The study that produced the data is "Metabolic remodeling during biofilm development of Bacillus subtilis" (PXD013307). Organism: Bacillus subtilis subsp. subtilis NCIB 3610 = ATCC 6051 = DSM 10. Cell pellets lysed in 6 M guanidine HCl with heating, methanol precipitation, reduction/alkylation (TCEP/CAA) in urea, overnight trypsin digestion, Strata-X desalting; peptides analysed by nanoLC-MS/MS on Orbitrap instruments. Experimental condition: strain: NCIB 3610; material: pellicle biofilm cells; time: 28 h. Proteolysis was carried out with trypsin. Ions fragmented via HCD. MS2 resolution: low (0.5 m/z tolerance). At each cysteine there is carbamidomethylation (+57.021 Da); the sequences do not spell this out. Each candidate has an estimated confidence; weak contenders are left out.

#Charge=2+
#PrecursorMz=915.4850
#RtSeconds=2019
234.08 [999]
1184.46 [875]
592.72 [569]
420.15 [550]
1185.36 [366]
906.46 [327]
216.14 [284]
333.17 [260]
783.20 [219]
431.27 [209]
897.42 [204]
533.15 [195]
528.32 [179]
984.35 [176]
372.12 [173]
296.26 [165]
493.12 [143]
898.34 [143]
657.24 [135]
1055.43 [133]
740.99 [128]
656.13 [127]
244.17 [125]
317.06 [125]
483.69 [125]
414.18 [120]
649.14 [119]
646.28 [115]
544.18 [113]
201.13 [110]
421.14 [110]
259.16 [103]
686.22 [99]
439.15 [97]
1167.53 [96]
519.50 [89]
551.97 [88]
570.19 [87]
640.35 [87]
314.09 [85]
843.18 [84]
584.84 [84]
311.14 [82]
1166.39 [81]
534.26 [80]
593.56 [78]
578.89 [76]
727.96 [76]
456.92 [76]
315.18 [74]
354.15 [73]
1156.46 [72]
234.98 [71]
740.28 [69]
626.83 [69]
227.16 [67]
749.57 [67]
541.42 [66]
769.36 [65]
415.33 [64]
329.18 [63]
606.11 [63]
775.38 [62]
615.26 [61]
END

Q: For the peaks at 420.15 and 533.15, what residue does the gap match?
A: The peaks are 113.00 apart, matching leucine or isoleucine (L/I) with residue mass 113.08.

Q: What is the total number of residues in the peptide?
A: Its length is 16 residues.

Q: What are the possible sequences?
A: EAQQIREEAEIISVSK
How sure: 0.99

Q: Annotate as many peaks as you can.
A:
y2: 234.08
b10: 1184.46
b10(2+): 592.72
y4: 420.15
b10 isotope: 1185.36
precursor-H2O(2+): 906.46
y2-H2O: 216.14
y3: 333.17
y5: 533.15
b9(2+): 528.32
b8: 984.35
b9: 1055.43
y6: 646.28
b2: 201.13
y4 isotope: 421.14
b4-H2O: 439.15
b10-NH3: 1167.53
b5: 570.19
b3-H2O: 311.14
b10-H2O: 1166.39
y5 isotope: 534.26
a10: 1156.46
b3: 329.18
y7: 775.38

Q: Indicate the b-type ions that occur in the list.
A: b2, b3, b5, b8, b9 and b10.

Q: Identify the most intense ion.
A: m/z 234.08 represents y2, namely the last 2 residues (SK), charge 1+.

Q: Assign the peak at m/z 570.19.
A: m/z 570.19 is assigned as b5, that is, the first 5 residues (EAQQI), charge 1+.